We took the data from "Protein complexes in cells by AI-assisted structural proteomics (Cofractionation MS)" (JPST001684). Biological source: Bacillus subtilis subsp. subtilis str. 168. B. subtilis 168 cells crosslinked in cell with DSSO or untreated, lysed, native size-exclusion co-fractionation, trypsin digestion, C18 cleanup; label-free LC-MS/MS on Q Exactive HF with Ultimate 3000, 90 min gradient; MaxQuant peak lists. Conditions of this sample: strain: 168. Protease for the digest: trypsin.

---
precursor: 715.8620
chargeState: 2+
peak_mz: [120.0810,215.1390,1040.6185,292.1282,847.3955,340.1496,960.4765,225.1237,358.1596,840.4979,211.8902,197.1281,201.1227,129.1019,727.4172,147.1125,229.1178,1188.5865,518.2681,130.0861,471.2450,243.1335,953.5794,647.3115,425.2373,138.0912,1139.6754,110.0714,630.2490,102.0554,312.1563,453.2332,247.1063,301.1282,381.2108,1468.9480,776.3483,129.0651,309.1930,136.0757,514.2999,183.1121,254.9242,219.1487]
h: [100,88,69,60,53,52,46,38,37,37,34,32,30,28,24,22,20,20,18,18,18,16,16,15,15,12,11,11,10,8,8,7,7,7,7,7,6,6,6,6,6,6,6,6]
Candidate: EIDILAEEHYAK, probability 0.99
Modified residues: none
Chemical formula: C64H99N15O22
Monoisotopic mass: 1429.7089 Da
Cleavages seen: 9 of 11
Protein's organism: Bacillus subtilis
Order taken from the database: E1-I2, Y10-A11
Fragment matches: 147.1125 y1, 381.2108 y3, 518.2681 y4, 647.3115 y5, 776.3483 y6, 847.3955 y7, 960.4765 y8, 1188.5865 y10, 243.1335 b2, 358.1596 b3, 471.2450 b4, 129.1019 y1-H2O, 130.0861 y1-NH3, 201.1227 y2-NH3, 225.1237 b2-H2O, 340.1496 b3-H2O, 453.2332 b4-H2O, 102.0554 a1, 215.1390 a2, 229.1178 int. ID, 301.1282 int. HY, 110.0714 immonium H, 136.0757 immonium Y